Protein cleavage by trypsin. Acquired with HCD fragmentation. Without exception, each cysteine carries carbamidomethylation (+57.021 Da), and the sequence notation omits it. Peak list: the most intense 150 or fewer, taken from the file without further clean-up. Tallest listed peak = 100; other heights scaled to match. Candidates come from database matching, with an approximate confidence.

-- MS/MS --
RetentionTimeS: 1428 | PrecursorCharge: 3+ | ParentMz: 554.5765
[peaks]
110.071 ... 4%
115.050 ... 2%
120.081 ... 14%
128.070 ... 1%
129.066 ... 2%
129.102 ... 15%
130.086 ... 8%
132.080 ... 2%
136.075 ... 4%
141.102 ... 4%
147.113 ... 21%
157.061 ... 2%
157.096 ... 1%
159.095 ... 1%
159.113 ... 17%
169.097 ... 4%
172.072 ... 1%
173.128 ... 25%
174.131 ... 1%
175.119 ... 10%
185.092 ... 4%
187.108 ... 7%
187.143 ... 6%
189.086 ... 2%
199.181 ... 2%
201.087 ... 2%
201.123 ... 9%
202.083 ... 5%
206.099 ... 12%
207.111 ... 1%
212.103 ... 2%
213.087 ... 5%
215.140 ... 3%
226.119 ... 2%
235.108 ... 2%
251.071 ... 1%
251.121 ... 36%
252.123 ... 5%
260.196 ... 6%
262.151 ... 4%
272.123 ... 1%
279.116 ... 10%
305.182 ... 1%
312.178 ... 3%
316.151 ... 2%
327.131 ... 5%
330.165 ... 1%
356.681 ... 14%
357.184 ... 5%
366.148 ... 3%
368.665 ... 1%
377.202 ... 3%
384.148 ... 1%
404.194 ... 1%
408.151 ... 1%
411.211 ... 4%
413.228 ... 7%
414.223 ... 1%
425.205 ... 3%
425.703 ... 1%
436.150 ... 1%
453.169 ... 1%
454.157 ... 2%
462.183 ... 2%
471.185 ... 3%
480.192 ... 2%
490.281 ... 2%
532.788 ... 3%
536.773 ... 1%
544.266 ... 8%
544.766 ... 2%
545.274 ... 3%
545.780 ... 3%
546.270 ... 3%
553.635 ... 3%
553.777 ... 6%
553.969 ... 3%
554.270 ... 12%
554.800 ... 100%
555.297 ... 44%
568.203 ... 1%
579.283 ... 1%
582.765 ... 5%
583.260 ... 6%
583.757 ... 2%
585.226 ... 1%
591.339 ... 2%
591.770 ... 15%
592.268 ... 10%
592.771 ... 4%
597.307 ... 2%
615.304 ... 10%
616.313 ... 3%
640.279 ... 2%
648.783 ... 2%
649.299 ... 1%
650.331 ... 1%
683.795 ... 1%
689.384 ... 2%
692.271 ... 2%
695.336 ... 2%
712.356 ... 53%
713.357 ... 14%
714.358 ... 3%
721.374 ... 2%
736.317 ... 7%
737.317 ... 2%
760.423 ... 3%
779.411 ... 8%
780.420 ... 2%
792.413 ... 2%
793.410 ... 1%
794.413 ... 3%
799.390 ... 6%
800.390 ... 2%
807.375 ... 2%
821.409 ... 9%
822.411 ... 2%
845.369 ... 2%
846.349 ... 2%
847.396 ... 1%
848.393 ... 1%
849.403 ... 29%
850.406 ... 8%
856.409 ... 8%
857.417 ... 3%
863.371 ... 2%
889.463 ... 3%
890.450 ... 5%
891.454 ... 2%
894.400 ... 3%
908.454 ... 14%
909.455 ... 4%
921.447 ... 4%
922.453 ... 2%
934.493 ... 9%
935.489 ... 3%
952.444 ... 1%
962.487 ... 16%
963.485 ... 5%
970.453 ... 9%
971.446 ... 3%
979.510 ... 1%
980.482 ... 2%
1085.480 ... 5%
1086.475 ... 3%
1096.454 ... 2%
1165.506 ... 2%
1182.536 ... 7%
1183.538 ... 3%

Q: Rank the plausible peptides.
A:
1) MFSNPDNGSPAMTHR [0.99]

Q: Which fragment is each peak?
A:
- 712.356: y6
- 251.121: a2
- 591.770: y11(2+)
- 356.681: y6(2+)
- 713.357: y6 isotope
- 120.081: Imm-F
- 615.304: y5
- 592.268: y11(2+) isotope
- 175.119: y1
- 279.116: b2
- 970.453: y9
- 544.266: y4
- 856.409: y8
- 1182.536: y11
- 413.228: y3
- 799.390: y7
- 583.260: y11-17(2+)
- 1085.480: y10
- 202.083: int SN
- 582.765: y11-18(2+)
- 213.087: int PD
- 252.123: a2 isotope
- 357.184: y6(2+) isotope
- 327.131: int NPD
- 169.097: int PA
- 110.071: Imm-H
- 141.102: int PA-28
- 592.771: y11(2+) 2nd isotope
- 185.092: int SP
- 857.417: y8 isotope
- 312.178: y2
- 545.274: y4 isotope
- 616.313: y5 isotope
- 1086.475: y10 isotope
- 714.358: y6 2nd isotope
- 366.148: b3
- 471.185: int PDNGS
- 1183.538: y11 isotope
- 695.336: y6-17
- 583.757: y11-17(2+) isotope
- 480.192: b4
- 235.108: int FS
- 800.390: y7 isotope
- 212.103: int NP
- 1165.506: y11-17
- 692.271: b6
- 462.183: b4-18
- 640.279: y12-17(2+)
- 683.795: y13-17(2+)
- 157.096: int SP-28
- 952.444: y9-18
- 207.111: int FS-28
- 172.072: int NG

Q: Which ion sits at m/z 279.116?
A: The identity of the m/z 279.116 peak is b2: the first 2 residues (MF), charge 1+.

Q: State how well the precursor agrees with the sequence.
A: With a calculated m/z of 554.5768, the error comes to -0.6 ppm.

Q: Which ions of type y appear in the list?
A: y1, y2, y3, y4, y5, y6, y7, y8, y9, y10 and y11.